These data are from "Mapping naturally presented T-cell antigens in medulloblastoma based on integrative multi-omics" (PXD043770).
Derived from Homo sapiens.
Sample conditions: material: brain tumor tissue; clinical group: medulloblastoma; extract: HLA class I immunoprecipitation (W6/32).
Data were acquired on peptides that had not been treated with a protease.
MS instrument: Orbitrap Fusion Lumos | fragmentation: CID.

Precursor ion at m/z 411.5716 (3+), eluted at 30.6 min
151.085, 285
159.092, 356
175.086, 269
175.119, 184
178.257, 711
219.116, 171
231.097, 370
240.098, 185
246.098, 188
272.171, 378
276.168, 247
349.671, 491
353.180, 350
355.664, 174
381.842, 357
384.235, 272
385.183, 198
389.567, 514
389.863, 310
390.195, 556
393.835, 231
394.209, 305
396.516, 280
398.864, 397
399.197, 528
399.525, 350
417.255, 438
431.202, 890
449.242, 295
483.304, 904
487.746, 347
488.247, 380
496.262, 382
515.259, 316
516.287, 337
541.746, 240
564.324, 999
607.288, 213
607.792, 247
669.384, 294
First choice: RVQVWFKNR
P(correct): 0.99
PTMs: none
Formula: C57H89N19O12
Mass error: -0.7 ppm
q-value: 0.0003
Precursor neutral mass: 1231.693 Da
Assignments: 175.119 (y1 +R), 417.255 (y3 +KN), 564.324 (y4 +F), 384.235 (b3 +RVQ), 483.304 (b4 +V), 669.384 (b5 +W), 159.092 (W immonium)